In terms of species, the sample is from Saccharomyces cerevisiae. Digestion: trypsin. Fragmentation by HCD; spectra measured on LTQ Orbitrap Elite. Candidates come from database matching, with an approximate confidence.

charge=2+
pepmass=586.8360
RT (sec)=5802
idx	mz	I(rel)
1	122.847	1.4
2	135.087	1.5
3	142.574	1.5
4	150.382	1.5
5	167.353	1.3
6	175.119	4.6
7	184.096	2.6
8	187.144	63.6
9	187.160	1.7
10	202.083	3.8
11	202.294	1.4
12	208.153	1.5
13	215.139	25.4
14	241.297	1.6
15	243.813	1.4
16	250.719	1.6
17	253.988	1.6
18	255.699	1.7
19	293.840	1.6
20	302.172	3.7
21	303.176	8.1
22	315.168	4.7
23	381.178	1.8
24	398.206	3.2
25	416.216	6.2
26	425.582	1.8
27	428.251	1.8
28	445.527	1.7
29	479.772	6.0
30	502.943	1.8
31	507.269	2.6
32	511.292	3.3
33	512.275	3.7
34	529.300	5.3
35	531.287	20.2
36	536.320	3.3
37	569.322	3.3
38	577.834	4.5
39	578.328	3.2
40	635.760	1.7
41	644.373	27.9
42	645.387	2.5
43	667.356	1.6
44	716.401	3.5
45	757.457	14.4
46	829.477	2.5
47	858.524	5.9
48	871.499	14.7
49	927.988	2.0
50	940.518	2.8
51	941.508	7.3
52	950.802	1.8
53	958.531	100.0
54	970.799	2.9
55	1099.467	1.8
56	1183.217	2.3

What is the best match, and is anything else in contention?
TISNLLK(succ)QR
Probability correct: 0.99

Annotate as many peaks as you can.
958.531 = y7; 187.144 = a2; 644.373 = y4; 215.139 = b2; 531.287 = y3; 871.499 = y6; 757.457 = y5; 303.176 = y2; 941.508 = y7-NH3; 416.216 = b4; 479.772 = y7 2+; 529.300 = b5; 315.168 = int. ISN; 175.119 = y1; 577.834 = precursor-H2O 2+; 202.083 = int. SN; 512.275 = b5-NH3; 302.172 = b3; 511.292 = b5-H2O; 536.320 = y8 2+; 398.206 = b4-H2O; 578.328 = precursor-NH3 2+; 940.518 = y7-H2O; 428.251 = int. ISNL

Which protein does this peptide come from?
Acetyl-CoA hydrolase (ACH1, P32316), residues 2 to 10.

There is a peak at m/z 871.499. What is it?
The peak at m/z 871.499 comes from y6, that is, the last 6 residues (NLLKQR), charge 1+.

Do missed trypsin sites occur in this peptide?
Zero missed sites.

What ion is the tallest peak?
The signal at m/z 958.531 corresponds to y7, namely the last 7 residues (SNLLKQR), charge 1+.